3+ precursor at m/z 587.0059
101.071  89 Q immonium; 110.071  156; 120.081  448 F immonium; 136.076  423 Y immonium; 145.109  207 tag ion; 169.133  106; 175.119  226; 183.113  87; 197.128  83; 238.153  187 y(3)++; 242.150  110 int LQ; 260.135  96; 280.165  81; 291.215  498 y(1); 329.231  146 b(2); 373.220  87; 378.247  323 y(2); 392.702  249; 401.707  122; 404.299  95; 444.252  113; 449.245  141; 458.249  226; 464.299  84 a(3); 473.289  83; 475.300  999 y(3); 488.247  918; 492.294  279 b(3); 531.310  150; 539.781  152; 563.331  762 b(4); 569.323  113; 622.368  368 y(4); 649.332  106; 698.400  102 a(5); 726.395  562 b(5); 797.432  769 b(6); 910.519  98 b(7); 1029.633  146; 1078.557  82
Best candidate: (itraq4)-AIYAYALQVFPSK(itraq4) 0.99
PTMs: an iTRAQ 4-plex tag on the N-terminus and an iTRAQ 4-plex tag on K13 | Chemical formula: C80[13C]6H131N17[15N]2O20 | Monoisotopic mass: 1757.9960 Da | Error: -0.1 ppm | Matched intensity: 64% | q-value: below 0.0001 | Source protein: Pre-mRNA-processing factor 6 (Prpf6, Q91YR7) | Protein positions: 561-573

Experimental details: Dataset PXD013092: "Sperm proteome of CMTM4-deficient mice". Source species: Mus musculus. Sample details: material: sperm; itraq mix: Cmtm4 knockout and wild type. Digested with trypsin. The peptides were measured on Q Exactive.